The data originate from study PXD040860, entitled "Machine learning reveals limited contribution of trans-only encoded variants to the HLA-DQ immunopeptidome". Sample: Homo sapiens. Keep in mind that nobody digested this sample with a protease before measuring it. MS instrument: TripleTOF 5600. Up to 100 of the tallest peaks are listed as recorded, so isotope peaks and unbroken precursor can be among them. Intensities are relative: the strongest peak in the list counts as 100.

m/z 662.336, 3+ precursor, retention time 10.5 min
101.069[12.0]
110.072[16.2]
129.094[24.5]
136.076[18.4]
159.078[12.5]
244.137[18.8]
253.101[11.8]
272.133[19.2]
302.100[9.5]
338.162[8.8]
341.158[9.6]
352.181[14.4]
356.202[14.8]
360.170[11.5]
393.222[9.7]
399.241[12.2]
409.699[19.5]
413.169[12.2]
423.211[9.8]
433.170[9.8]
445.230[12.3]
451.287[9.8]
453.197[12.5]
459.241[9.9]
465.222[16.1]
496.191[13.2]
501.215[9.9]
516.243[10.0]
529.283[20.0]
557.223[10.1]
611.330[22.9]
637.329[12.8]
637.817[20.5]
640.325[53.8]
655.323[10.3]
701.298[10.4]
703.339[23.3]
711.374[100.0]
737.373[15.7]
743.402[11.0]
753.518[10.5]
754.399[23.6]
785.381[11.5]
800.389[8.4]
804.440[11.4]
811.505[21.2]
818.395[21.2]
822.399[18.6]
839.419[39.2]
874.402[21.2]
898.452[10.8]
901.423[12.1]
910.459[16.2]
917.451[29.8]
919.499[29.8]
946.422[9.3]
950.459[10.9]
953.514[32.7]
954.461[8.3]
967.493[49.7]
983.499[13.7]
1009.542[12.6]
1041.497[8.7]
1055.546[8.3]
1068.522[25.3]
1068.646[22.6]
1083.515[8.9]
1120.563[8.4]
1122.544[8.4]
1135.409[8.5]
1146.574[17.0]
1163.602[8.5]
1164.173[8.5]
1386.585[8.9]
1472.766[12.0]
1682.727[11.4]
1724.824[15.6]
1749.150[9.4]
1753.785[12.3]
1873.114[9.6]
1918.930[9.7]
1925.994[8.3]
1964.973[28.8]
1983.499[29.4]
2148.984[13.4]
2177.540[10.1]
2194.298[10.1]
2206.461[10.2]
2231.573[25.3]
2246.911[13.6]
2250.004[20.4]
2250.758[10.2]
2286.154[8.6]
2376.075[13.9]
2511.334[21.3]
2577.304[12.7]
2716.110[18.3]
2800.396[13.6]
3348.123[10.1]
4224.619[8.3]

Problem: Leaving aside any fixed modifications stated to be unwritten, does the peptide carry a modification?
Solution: Yes, namely oxidation on M4.

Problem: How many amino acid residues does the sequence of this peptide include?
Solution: Its length is 19 residues.

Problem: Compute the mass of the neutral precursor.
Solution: Applying (m/z − 1.00728) × 3 yields 1983.986 Da.

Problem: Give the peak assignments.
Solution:
  101.07 y_2-NH3²⁺
  136.08 Y immonium
  244.14 a_2
  272.13 b_2
  352.18 b_6²⁺
  409.70 b_7²⁺
  459.24 b_8²⁺
  637.82 b_12²⁺
  640.33 y_6
  703.34 b_6
  711.37 y_7
  800.39 b_7-H2O
  818.40 b_7
  822.40 y_8-NH3
  839.42 y_8
  910.46 y_9
  917.45 b_8
  950.46 y_10-NH3
  967.49 y_10
  1068.52 y_11
  1146.57 b_11

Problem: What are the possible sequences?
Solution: DRKM(ox)VGDVTGAQAYASTAK (99%)

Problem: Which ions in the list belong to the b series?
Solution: b2, b6, b7, b8, b11 and b12.

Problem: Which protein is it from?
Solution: Interferon-induced transmembrane protein 2 (IFITM2, Q01629), residues 85 to 103 (not unique: other genes encoding it, 2).